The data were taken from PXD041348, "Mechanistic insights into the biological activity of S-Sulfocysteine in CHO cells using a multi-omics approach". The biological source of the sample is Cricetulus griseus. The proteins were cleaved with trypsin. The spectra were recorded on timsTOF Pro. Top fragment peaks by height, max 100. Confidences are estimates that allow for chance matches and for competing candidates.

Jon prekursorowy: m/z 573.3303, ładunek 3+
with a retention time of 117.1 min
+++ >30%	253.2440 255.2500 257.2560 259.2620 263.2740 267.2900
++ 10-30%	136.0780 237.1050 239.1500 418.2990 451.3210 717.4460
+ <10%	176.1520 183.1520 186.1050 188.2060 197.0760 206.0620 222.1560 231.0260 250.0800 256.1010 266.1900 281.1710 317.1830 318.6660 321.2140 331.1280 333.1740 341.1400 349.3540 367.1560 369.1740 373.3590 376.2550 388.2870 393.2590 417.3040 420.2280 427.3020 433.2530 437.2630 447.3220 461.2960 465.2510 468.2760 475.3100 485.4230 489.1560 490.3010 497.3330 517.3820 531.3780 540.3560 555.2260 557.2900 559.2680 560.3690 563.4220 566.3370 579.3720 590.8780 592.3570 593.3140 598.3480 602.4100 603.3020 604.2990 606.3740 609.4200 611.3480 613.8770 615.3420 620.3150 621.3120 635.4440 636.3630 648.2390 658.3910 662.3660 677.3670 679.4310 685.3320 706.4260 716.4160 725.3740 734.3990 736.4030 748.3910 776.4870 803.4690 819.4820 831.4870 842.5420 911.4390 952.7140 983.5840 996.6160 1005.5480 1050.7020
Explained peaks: 451.32 y1; 611.35 y2; 418.30 b1; 531.38 b2; 602.41 b3; 717.45 b4; 831.49 b5; 136.08 Y immonium
ID: (tmtpro)-LLADNLYC(cam)K(tmtpro)
Conf.: medium, 80%
Neutral mass: 1716.969 Da